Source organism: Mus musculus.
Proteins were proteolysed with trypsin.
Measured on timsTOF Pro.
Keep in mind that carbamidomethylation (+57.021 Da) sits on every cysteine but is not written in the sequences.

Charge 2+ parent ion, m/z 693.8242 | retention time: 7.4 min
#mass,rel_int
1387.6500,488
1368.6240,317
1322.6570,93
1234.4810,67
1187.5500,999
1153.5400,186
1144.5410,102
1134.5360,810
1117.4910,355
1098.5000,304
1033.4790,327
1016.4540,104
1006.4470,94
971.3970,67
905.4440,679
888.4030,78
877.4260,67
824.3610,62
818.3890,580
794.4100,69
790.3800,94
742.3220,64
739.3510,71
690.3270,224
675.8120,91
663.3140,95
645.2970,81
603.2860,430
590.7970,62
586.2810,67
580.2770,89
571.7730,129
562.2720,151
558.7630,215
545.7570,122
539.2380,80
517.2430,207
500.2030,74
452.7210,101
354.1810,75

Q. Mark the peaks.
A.
* 562.2720 = b5
* 690.3270 = b6 +Q
* 818.3890 = b7 +Q
* 1033.4790 = b9 +SQ
* 517.2430 = b9(2+)
* 1134.5360 = b10 +T
* 603.2860 = b11(2+) +A
* 1016.4540 = b9-NH3
* 1117.4910 = b10-NH3
* 558.7630 = b10-H2O(2+)
* 1187.5500 = b11-H2O

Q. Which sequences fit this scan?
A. GGYRQQQSQTAY
Confidence: 0.99
Next best: n/a